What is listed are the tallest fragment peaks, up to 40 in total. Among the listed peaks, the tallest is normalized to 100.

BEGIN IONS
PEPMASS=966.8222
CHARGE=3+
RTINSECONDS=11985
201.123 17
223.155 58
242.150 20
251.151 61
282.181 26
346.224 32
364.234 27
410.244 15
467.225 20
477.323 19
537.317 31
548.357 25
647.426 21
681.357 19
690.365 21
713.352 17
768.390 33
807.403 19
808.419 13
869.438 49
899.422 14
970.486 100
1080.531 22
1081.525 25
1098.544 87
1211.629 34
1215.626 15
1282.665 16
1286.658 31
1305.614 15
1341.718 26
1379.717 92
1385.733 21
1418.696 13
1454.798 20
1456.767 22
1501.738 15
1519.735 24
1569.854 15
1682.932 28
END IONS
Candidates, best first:
#1 ALGEAN(deam)GVWKYDLTPAIQTTSTLYER 99%
Modified residues: deamidation on N6
Calculated mass: 2897.4447 Da
Intensity explained: 58%
Bond coverage: 14 of 25
Protein: Transmembrane protein 214 (TMEM214, Q6NUQ4)
Organism: Homo sapiens
Peaks accounted for: 467.225 -> y3+; 681.357 -> y5+; 768.390 -> y6+; 869.438 -> y7+; 970.486 -> y8+; 1098.544 -> y9+; 1211.629 -> y10+; 1282.665 -> y11+; 1379.717 -> y12+; 690.365 -> y12++; 242.150 -> b3+; 713.352 -> b8+; 899.422 -> b9+; 1305.614 -> b12+; 1418.696 -> b13+; 1519.735 -> b14+; 1080.531 -> y9-H2O+; 1081.525 -> y9-NH3+; 1501.738 -> b14-H2O+; 282.181 -> int(PAI); 410.244 -> int(PAIQ)

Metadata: Biological source: Homo sapiens. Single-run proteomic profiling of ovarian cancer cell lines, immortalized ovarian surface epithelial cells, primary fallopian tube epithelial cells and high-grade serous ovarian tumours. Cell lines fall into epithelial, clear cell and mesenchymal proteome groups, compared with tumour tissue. Recorded for this sample: material: cell line; strain: OVCAR5. The enzyme used for digestion was trypsin. Fragmentation was done with HCD.